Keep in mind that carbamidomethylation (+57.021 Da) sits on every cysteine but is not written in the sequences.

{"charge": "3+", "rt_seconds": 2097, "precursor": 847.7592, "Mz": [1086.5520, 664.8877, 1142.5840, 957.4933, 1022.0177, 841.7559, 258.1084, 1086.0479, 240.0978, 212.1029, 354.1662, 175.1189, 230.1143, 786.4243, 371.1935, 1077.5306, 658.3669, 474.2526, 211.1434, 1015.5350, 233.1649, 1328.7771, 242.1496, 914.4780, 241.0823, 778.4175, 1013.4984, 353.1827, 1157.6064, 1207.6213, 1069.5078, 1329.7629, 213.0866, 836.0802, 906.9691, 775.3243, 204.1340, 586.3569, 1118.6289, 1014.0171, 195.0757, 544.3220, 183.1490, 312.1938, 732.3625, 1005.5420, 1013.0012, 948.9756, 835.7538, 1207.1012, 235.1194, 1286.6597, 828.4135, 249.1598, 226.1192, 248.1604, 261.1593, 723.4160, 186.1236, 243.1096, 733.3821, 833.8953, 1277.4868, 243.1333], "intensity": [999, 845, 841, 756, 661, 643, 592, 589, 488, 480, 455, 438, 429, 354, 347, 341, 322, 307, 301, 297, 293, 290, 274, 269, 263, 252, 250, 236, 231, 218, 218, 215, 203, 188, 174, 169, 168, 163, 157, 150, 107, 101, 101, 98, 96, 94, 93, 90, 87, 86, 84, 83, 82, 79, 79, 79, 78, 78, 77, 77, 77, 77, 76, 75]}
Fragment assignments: y1 +R 175.1189; y4 +QQL 544.3220; y5 +N 658.3669; y6 +Q 786.4243; y7 +Q 914.4780; y8 +T 1015.5350; y9 +A 1086.5520; y10 +A 1157.6064; y11 +E 1286.6597; y13++ +RL 778.4175; y15++ +QE 906.9691; y16++ +T 957.4933; y17++ +E 1022.0177; y18++ +Q 1086.0479; y19++ +L 1142.5840; y20++ +E 1207.1012; b2 +QE 258.1084; b3 +L 371.1935; y16-NH3++ 948.9756; y17-H2O++ 1013.0012; y17-NH3++ 1013.4984; y18-NH3++ 1077.5306; b2-H2O 240.0978; b2-NH3 241.0823; b3-H2O 353.1827; b3-NH3 354.1662; a2 230.1143; precursor-H2O+++ 841.7559; LQ internal 242.1496; QN internal 243.1096; EL internal 243.1333
Rank 1: QELQETQERLEAATQQNQQLR
Match probability: 99%
Modifications: none
Molecular formula: C103H173N35O40
Matched intensity: 66%
Backbone bonds with an ion: 16 of 20
From protein: Golgin subfamily A member 2 (GOLGA2, Q08379)
Position in protein: 666-686
Measured neutral mass: 2540.256 Da
Order taken from the database: Q7-E8, R9-L10, Q18-L20

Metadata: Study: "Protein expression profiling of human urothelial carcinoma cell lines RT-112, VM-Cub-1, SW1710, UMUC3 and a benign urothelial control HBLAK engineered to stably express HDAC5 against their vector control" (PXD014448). Sample species: Homo sapiens. Cells lysed in urea/thiourea/CHAPS buffer, proteins stacked in acrylamide gel, in-gel trypsin digestion; label-free LC-MS on Ultimate 3000 RSLC with 2 h gradient and Q Exactive Plus, data-dependent top10; MaxQuant LFQ. The sample: strain: VM-CUB-1; material: cultured cells; genotype: empty vector control; health: urothelial carcinoma; medium: DMEM GlutaMAX with 10% fetal calf serum. The sample was digested using trypsin. Acquired with HCD fragmentation.